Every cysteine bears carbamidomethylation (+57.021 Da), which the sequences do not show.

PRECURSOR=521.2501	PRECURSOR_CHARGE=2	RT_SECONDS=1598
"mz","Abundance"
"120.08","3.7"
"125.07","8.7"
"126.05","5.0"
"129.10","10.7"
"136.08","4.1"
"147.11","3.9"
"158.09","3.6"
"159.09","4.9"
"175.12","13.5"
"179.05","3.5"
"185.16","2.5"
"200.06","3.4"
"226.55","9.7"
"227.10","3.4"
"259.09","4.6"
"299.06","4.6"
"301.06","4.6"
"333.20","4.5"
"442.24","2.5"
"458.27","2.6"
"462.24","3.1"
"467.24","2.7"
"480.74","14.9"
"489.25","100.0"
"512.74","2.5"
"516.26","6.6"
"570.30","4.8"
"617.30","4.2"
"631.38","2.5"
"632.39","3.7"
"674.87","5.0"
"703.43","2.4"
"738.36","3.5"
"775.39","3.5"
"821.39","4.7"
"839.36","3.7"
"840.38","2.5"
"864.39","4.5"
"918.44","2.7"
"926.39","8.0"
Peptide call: RM(+15.99)FETWR
How sure: 90%
Modified residues: oxidation on M2
Chemical formula: C46H68N14O12S
Mass error: -0.5 ppm
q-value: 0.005
Organism: Fervidobacterium pennivorans
Neutral mass: 1040.486 Da
Residues the ladder does not order: R1-M2, F3-E4, T5-W6
Interpreted peaks: 120.08 [imm F], 158.09 [y1-NH3], 159.09 [imm W], 175.12 [y1], 462.24 [y3], 489.25 [parent-CH4SO^2], 512.74 [parent-NH3^2], 516.26 [b4-CH4SO], 617.30 [b5-CH4SO], 738.36 [y5], 821.39 [y6-CH4SO]

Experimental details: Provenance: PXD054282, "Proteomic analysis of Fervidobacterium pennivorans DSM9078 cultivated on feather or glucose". The biological source of the sample is Fervidobacterium pennivorans DSM 9078. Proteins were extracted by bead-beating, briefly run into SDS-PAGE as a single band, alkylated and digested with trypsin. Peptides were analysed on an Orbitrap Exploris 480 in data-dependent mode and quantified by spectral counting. Recorded for this sample: strain: DSM 9078; genome: CP003260. For digestion, trypsin was used. The instrument in this experiment was Orbitrap Exploris 480.